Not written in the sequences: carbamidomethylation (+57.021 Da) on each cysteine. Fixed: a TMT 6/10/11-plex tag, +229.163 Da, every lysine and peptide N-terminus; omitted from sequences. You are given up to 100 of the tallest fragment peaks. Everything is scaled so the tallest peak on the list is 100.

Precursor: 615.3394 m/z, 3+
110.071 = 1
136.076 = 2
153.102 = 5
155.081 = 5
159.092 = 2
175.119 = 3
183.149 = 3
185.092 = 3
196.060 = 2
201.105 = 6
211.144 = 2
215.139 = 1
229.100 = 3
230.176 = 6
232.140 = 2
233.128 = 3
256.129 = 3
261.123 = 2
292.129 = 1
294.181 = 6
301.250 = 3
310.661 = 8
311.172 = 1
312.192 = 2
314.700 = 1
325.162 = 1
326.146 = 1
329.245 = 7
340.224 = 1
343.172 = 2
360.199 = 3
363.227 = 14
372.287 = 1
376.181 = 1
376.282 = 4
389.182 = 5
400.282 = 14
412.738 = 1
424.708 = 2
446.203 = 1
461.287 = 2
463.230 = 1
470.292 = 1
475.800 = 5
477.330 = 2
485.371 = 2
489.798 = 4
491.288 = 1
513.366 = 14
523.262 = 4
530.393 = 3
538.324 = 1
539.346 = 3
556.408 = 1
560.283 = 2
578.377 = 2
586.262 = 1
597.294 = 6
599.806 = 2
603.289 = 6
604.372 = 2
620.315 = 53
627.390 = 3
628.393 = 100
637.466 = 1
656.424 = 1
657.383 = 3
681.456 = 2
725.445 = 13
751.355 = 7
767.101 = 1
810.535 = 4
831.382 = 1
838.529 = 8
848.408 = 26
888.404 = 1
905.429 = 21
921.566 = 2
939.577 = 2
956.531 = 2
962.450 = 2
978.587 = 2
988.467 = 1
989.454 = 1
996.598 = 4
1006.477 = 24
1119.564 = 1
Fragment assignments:
y1 +R	175.119
y2 +G	232.140
y3 +Q	360.199
y4 +Y	523.262
y5 +P	620.315
y5^2+	310.661
y6 +M	751.355
y6^2+	376.181
y7 +P	848.408
y7^2+	424.708
y8 +G	905.429
y9 +T	1006.477
y10 +L	1119.564
y10^2+	560.283
b4	628.393
b5 +P	725.445
b6 +L	838.529
b7 +T	939.577
b8 +G	996.598
y3-NH3	343.172
y5-NH3	603.289
y7-NH3	831.382
y8-NH3	888.404
y9-H2O	988.467
y9-NH3	989.454
y11-H2O^2+	599.806
b7-H2O	921.566
b8-H2O	978.587
int(GP)	155.081
int(PL-CO)	183.149
int(PM-CO)	201.105
int(PL)	211.144
int(LT)	215.139
int(PM)	229.100
int(PY-CO)	233.128
int(TGP)	256.129
int(PY)	261.123
int(YQ)	292.129
int(PLT-H2O)	294.181
int(PLT)	312.192
int(PYQ)	389.182
int(PYQG)	446.203
immonium Y	136.076
Plausible peptides:
- VALDPLTGPMPYQGR [near certain, 99%]
Chemical formula: C80[13C]4H135N20[15N]O23S
Calculated monoisotopic mass: 1842.9865 Da
Bonds covered: 11 of 14
Residues whose order the peaks leave open: V1-D4

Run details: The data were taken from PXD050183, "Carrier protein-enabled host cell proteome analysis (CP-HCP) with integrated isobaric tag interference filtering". Organism of origin: Escherichia coli. Recorded for this sample: strain: DH5-alpha; material: cell lysate digest; medium: LB broth. Digest: trypsin. Fragmentation by HCD; spectra measured on Orbitrap Fusion.